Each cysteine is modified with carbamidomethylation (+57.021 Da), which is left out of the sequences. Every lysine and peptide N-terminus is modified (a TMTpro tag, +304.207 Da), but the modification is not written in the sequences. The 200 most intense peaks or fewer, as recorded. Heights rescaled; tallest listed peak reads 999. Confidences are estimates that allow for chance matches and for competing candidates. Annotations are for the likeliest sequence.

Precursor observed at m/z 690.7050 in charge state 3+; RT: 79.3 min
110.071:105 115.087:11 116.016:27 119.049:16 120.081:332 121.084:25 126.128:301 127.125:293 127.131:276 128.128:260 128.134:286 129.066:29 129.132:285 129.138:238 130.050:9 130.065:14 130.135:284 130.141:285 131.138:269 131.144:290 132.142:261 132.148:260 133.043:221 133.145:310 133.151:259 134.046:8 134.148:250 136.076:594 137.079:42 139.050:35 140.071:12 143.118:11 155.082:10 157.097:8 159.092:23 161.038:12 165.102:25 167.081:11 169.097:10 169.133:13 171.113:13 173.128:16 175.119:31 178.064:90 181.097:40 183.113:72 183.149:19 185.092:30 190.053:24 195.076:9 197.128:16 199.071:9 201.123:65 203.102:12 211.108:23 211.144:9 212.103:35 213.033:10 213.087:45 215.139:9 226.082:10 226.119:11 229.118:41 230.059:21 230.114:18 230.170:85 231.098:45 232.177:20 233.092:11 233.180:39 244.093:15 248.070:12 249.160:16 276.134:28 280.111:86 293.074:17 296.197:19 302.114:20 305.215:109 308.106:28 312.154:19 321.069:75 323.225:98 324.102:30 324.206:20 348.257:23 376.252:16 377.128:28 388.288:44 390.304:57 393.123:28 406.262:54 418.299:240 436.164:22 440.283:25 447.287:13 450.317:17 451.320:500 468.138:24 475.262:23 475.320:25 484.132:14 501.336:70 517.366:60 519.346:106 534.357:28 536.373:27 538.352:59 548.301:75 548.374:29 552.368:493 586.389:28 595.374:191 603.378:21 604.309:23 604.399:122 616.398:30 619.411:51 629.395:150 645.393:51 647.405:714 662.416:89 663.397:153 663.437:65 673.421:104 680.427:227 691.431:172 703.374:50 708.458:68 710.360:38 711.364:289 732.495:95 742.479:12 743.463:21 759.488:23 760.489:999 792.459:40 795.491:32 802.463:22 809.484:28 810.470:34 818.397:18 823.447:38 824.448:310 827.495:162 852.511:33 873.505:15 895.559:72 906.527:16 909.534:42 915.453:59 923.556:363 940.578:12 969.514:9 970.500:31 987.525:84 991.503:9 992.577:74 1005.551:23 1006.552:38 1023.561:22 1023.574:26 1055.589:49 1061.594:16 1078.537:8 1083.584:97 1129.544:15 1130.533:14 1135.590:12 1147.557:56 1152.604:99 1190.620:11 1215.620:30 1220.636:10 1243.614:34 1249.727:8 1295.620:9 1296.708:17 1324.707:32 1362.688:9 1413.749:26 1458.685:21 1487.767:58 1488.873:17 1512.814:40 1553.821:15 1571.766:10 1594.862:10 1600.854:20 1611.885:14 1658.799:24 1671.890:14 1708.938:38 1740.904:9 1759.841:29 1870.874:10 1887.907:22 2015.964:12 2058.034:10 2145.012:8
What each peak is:
451.32,y1 +K
552.37,y2 +T
680.43,y3 +Q
827.50,y4 +F
987.53,y5 +C
1147.56,y6 +C
418.30,b1 +L
519.35,b2 +T
647.41,b3 +Q
760.49,b4 +L
923.56,b5 +Y
1083.58,b6 +C
1243.61,b7 +C
534.36,y2-H2O
662.42,y3-H2O
663.40,y3-NH3
809.48,y4-H2O
810.47,y4-NH3
969.51,y5-H2O
970.50,y5-NH3
1129.54,y6-H2O
1130.53,y6-NH3
818.40,y10-NH3 2+
501.34,b2-H2O
629.40,b3-H2O
742.48,b4-H2O
743.46,b4-NH3
906.53,b5-NH3
390.30,a1
619.41,a3
732.50,a4
895.56,a5
1055.59,a6
1215.62,a7
212.10,internal TQ-H2O
230.11,internal TQ
276.13,internal FQ
280.11,internal CF-CO
293.07,internal CC-CO
308.11,internal CF
321.07,internal CC
324.10,internal YC
436.16,internal CFQ
468.14,internal CCF
484.13,internal YCC
120.08,immonium F
133.04,immonium C(cam)
136.08,immonium Y
305.22,cleaved tag
126.13,reporter
127.13,reporter
127.13,reporter
128.13,reporter
128.13,reporter
129.13,reporter
129.14,reporter
130.14,reporter
130.14,reporter
131.14,reporter
131.14,reporter
132.14,reporter
132.15,reporter
133.15,reporter
133.15,reporter
134.15,reporter
121.08,immonium F isotope
134.05,immonium C(cam) isotope
137.08,immonium Y isotope
Call: LTQLYCCFQTK, 0.99
PTMs: only the fixed ones
Molecular formula: C80[13C]14H150N18[15N]4O25S2
Calculated monoisotopic mass: 2069.0935 Da
From protein: Protein kinase C epsilon type (Prkce, P09216)
Observed mass: 2069.093 Da
Termini: one end was not made by the enzyme
Residues whose order the peaks leave open: none

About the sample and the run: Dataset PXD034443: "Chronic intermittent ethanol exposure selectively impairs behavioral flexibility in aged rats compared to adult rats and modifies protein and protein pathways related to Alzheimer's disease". The material is from Rattus norvegicus. Sample details: material: hippocampus; time: young adult (8 weeks old at start); tmt mix: ethanol gavage and water gavage rats; fraction: 21. Digestion enzyme: trypsin. These spectra were measured on Q Exactive HF.